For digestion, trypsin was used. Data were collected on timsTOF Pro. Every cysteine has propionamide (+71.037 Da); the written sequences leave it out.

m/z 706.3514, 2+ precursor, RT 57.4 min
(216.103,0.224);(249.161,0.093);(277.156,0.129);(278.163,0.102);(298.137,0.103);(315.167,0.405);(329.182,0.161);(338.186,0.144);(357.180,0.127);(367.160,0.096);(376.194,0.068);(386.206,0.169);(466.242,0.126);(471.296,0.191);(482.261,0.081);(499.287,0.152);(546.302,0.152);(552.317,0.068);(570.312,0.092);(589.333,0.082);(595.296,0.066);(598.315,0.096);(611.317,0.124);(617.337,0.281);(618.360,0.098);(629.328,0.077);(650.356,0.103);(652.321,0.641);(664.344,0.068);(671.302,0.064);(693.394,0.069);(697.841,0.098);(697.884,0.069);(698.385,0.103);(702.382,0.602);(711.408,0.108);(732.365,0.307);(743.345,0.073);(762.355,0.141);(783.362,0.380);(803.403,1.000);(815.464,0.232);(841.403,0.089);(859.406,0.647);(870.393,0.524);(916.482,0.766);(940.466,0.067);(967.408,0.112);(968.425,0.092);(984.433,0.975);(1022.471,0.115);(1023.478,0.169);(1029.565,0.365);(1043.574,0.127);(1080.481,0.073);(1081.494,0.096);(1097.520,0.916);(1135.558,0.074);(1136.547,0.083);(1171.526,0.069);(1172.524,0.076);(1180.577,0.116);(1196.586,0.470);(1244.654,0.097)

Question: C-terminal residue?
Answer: R, that is, arginine.

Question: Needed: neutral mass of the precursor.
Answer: In daltons, 1410.688, from (m/z − 1.00728) × 2.

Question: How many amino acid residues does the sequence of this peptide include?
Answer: Peptide length = 11 residues.

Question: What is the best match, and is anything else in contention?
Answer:
- SQVLNSMWQYR | 0.99

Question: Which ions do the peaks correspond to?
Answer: 338.186 is y2, 466.242 is y3, 652.321 is y4, 783.362 is y5, 870.393 is y6, 984.433 is y7, 1097.520 is y8, 1196.586 is y9, 315.167 is b3, 629.328 is b6, 967.408 is y7-17, 298.137 is b3-17, 611.317 is b6-18, 743.345 is b7-17

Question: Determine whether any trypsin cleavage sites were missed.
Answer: Missed sites: 0.